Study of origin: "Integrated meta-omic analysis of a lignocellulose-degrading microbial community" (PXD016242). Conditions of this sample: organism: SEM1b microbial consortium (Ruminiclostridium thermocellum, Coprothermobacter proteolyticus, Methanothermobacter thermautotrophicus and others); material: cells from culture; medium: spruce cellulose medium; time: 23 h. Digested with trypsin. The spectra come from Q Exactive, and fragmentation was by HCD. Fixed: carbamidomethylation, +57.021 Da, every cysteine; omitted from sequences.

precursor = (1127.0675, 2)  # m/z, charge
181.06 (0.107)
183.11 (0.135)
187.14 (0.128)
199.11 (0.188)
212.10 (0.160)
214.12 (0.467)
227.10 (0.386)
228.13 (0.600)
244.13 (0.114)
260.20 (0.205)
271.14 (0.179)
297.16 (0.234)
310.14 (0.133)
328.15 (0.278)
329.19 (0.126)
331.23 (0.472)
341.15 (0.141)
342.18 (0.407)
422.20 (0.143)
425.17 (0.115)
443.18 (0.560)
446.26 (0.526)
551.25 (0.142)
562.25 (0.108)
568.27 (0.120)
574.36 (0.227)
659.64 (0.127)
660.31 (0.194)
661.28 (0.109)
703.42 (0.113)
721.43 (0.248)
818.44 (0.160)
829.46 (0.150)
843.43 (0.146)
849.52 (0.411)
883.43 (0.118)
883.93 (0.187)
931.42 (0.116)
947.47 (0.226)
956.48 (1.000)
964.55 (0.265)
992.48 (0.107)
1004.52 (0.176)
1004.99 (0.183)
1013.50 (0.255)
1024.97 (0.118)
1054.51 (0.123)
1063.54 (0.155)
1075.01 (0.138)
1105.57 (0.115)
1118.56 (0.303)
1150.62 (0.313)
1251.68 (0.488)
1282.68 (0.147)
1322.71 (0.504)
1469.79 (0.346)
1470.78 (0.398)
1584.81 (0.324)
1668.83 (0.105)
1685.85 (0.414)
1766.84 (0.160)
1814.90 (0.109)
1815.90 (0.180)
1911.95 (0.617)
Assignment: AGVNPETDFATWDKFKDALK
Est. probability: 99%
Modifications: none
Bond coverage: 16 of 19
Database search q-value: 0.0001
From protein: Extracellular solute-binding protein family 1 (Cthe_1020, A3DE73)
Position in protein: 177-196
Precursor neutral mass: 2252.120 Da
Ion assignments:
mz,ion
199.11,internal PE-CO
212.10,internal NP
214.12,internal VN
227.10,internal PE
228.13,b_3
244.13,internal DK
260.20,y_2
271.14,internal GVN
310.14,internal PET-H2O
328.15,internal PET
331.23,y_3
341.15,internal NPE
342.18,b_4
422.20,b_5-NH3
443.18,internal PETD
446.26,y_4
551.25,b_6-NH3
568.27,b_6
574.36,y_5
661.28,internal PETDFA
703.42,y_6-H2O
721.43,y_6
843.43,y_14 2+
849.52,y_7
931.42,b_9
947.47,y_16-H2O 2+
956.48,y_16 2+
964.55,y_8
1004.99,y_17-NH3 2+
1013.50,y_17 2+
1118.56,p-NH3 2+
1150.62,y_9
1251.68,y_10
1322.71,y_11
1469.79,y_12
1470.78,y_12 isotope
1584.81,y_13
1668.83,y_14-NH3
1685.85,y_14
1814.90,y_15
1815.90,y_15 isotope
1911.95,y_16